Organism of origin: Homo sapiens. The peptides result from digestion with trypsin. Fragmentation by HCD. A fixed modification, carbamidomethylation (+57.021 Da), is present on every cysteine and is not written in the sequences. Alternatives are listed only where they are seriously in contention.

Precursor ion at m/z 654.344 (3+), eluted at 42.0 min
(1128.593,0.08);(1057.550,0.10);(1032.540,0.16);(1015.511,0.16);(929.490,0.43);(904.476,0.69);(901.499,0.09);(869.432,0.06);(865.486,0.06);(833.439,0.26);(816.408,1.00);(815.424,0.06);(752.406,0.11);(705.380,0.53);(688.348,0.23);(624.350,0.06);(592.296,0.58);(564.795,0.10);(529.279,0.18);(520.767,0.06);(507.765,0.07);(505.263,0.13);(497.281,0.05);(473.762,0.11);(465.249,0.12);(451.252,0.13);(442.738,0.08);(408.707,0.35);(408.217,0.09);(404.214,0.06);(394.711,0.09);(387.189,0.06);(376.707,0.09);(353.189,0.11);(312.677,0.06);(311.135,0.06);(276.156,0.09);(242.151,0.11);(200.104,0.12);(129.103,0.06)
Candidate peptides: {"M(ox)GIRVDQLQAQLSTQEK": "confident"}
Modified residues: oxidation on M1 | Monoisotopic mass: 1960.0048 Da | Backbone bonds with an ion: 10 of 16 | Protein: Calcium-binding and coiled-coil domain-containing protein 2 (CALCOCO2, Q13137) | Taxon: Homo sapiens | Measured neutral mass: 1960.010 Da
Labelled peaks: b7 = 816.408 | y8 = 904.476 | y5 = 592.296 | y6 = 705.380 | b8 = 929.490 | b7^2+ = 408.707 | y7 = 833.439 | b6 = 688.348 | b9^2+ = 529.279 | y9 = 1032.540 | y9-17 = 1015.511 | y4 = 505.263 | b8^2+ = 465.249 | internal QA = 200.104 | b7-64 = 752.406 | internal QL = 242.151 | b9 = 1057.550 | b10^2+ = 564.795 | y7-18^2+ = 408.217 | a8 = 901.499 | y2 = 276.156 | b10 = 1128.593 | y9-18^2+ = 507.765 | b9-17^2+ = 520.767 | y3-17 = 387.189 | y7-18 = 815.424 | y3 = 404.214 | y1-18 = 129.103 | b6-64 = 624.350